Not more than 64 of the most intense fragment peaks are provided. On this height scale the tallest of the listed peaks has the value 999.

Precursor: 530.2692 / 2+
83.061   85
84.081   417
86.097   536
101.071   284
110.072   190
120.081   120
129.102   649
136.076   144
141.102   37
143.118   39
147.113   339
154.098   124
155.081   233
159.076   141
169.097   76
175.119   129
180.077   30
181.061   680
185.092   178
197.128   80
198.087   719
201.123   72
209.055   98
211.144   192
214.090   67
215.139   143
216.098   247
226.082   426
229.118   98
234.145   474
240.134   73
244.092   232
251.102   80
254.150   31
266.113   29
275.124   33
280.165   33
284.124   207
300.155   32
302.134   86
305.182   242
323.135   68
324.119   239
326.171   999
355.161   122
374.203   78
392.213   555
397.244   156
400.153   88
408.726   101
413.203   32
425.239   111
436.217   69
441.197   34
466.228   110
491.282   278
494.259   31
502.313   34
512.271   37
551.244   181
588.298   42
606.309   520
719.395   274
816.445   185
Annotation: y1 +K = 147.113, y2 +S = 234.145, y3 +A = 305.182, y4 +S = 392.213, y5 +V = 491.282, y6 +D = 606.309, y7 +L = 719.395, y8 +P = 816.445, y8(2+) = 408.726, b2 +QD = 244.092, y1-18 = 129.102, y4-18 = 374.203, y6-18 = 588.298, b2-18 = 226.082, b3-18 = 323.135, b3-17 = 324.119, b4-18 = 436.217, b5-18 = 551.244, a1 = 101.071, a2 = 216.098, internal SA = 159.076, internal LD-28 = 201.123, internal PL = 211.144, internal LD = 229.118, internal DVS-18 = 284.124, internal DVS = 302.134, internal DPL = 326.171, internal PLDV = 425.239, internal DPLD = 441.197, internal PLDVS = 512.271, imm K-17 = 84.081, imm L/I = 86.097
Best match: QDPLDVSASK (99%)
Mods: none
Molecular formula: C44H74N12O18
Calculated mass: 1058.5244 Da
Error: -0.5 ppm
Matched intensity: 67%
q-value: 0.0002
Precursor neutral mass: 1058.524 Da
Order not fixed by the main ion series: Q1-D2

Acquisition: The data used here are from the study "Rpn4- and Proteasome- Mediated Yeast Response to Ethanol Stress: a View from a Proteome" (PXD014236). The specimen is from Saccharomyces cerevisiae. Sample details: medium: YPD. The digest was prepared with trypsin. MS/MS acquired on Q Exactive HF.